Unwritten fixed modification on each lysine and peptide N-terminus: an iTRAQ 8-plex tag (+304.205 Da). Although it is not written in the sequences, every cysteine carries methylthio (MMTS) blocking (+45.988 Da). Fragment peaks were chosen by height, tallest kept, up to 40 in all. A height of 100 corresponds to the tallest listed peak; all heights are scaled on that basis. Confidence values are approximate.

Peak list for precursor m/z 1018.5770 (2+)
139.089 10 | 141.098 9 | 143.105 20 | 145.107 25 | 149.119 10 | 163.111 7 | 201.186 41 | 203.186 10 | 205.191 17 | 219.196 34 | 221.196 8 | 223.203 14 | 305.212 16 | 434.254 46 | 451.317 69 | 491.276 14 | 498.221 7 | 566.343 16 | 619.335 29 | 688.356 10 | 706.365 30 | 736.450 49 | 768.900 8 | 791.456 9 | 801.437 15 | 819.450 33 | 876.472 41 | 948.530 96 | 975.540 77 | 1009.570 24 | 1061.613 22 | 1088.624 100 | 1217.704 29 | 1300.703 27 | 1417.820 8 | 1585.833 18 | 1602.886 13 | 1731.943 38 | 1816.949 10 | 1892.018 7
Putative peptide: EGQSIGVIPDGIDK (99%)
Mods: only the fixed ones | Share of listed intensity explained: 75% | Bond coverage: 11 of 13 | From protein: Ferredoxin--NADP reductase, chloroplastic (Lalb_Chr05g0212361, A0A6A4QI99) | Protein positions: 119-132 | Neutral mass: 2035.139 Da
Annotated peaks:
305.212 whole tag
434.254 b1
451.317 y1
491.276 b2
498.221 internal PDGID
566.343 y2
619.335 b3
688.356 b4-H2O
706.365 b4
736.450 y4
791.456 a5
801.437 b5-H2O
819.450 b5
876.472 b6
948.530 y6
975.540 b7
1009.570 precursor-H2O²⁺
1061.613 y7
1088.624 b8
1217.704 y9
1300.703 b10
1417.820 y11
1585.833 b13
1602.886 y13

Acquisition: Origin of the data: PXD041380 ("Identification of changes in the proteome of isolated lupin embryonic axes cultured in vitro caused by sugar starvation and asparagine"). Species in the dataset: Lupinus albus and Lupinus mutabilis. Sample details: material: embryonic axes; time: 96 h in vitro culture; medium: Heller medium. The digestion used trypsin. Acquisition instrument: Q Exactive.